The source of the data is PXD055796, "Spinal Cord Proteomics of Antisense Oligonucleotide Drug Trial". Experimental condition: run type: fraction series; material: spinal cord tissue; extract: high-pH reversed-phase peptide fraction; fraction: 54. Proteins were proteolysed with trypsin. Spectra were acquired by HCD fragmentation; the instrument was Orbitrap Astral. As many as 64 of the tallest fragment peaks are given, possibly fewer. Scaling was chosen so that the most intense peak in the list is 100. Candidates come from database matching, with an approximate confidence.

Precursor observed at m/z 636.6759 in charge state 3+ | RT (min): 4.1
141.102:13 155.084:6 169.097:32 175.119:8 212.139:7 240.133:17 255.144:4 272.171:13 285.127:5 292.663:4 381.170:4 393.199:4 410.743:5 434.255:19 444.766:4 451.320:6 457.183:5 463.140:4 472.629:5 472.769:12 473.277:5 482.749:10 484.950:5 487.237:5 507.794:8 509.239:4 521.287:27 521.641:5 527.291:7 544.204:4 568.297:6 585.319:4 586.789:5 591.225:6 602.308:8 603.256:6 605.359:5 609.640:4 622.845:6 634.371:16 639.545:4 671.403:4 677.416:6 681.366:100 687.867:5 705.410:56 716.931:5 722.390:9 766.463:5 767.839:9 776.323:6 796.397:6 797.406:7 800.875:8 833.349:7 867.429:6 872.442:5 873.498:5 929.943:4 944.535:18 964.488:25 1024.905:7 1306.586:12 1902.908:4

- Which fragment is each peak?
  y1 +R 175.12
y2 +P 272.17
y5 +PAS 527.29
y6(2+) +G 292.66
y7 +P 681.37
y8 +D 796.40
y9 +A 867.43
y10 +P 964.49
y10(2+) 482.75
y13(2+) +PAA 602.31
b1 +(+304.21)-E 434.26
b2 +S 521.29
b3 +L 634.37
b4 +A 705.41
b6 +PA 873.50
b7 +A 944.54
y2-17 255.14
a4 677.42
AP-28 internal 141.10
AP internal 169.10
APA internal 240.13

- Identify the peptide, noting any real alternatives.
    (+304.21)-ESLAPAAPADPGPASPR	near certain, 99%

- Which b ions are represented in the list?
  b1, b2, b3, b4, b6 and b7.

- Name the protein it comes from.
  N-terminal EF-hand calcium-binding protein 2 (NECAB2, Q7Z6G3), residues 43 to 59.

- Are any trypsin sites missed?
  None.

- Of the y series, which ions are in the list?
  y1, y2, y5, y6, y7, y8, y9, y10 and y13.